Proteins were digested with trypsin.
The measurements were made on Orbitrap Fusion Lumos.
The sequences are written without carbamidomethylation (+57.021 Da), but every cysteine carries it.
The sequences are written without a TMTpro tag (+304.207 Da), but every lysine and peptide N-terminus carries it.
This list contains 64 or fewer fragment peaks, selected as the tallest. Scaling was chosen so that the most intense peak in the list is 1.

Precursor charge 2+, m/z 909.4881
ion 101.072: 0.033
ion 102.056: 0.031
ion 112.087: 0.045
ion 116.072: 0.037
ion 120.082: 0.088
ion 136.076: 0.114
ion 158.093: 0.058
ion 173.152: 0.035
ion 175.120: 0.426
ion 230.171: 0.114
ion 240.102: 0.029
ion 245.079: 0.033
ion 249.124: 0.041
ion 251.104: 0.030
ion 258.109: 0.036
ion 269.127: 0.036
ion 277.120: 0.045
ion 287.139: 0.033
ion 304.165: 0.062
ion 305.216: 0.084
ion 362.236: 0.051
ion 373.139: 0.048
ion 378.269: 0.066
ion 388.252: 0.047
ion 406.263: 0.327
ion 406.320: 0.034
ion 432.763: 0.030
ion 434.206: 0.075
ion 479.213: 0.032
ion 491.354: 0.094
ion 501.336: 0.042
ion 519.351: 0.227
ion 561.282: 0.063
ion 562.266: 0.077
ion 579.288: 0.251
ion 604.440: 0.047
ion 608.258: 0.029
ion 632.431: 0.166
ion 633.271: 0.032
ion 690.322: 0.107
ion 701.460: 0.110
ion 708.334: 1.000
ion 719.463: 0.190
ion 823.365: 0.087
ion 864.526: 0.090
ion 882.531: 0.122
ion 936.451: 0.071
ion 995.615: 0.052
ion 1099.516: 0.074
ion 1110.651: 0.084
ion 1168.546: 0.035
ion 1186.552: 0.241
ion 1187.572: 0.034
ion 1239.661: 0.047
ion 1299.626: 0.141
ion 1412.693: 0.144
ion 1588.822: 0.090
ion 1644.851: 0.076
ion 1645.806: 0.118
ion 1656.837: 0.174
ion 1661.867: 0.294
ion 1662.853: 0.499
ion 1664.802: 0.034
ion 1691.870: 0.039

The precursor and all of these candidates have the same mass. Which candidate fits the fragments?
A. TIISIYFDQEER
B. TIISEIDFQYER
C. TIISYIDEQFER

(C)
Matches among the b and y ions: 12 for A, 10 for B and 18 for C.

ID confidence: 99%
Peak labels: 708.334: y5; 175.120: y1; 406.263: b1; 579.288: y4; 1186.552: y9; 519.351: b2; 719.463: b4; 632.431: b3; 1412.693: y11; 1299.626: y10; 882.531: b5; 136.076: imm(Y); 701.460: b4-H2O; 690.322: y5-H2O; 491.354: a2; 864.526: b5-H2O; 120.082: imm(F); 823.365: y6; 1110.651: b7; 305.216: whole tag; 562.266: y4-NH3; 434.206: y3-NH3; 1099.516: y8; 936.451: y7; 378.269: a1; 561.282: y4-H2O; 304.165: y2; 158.093: y1-NH3; 995.615: b6; 373.139: DEQ internal; 604.440: a3; 1239.661: b8; 277.120: FE internal; 112.087: imm(R-NH3); 501.336: b2-H2O; 249.124: FE-CO internal; 258.109: EQ internal; 1168.546: y9-H2O; 101.072: imm(Q); 287.139: y2-NH3; 245.079: DE internal; 479.213: SYID internal; 102.056: imm(E); 251.104: SY internal